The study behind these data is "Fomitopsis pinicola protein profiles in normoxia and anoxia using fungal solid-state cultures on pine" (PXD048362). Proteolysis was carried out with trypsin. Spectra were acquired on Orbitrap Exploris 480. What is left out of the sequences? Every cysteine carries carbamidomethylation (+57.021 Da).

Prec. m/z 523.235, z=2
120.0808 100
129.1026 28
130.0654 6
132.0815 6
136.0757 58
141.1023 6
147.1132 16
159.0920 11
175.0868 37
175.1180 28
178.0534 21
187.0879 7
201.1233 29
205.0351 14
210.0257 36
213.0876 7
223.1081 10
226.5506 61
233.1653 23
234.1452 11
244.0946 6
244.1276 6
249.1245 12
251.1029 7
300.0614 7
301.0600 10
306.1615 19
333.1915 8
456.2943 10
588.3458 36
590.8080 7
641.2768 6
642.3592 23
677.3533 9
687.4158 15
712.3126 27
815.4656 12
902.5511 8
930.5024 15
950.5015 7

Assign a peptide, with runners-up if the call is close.
FWAYDESK [95%]

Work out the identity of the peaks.
120.0808,immonium F
129.1026,y1-H2O
136.0757,immonium Y
147.1132,y1
159.0920,immonium W
234.1452,y2
306.1615,a2
641.2768,y5
712.3126,y6

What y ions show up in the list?
y1, y2, y5 and y6.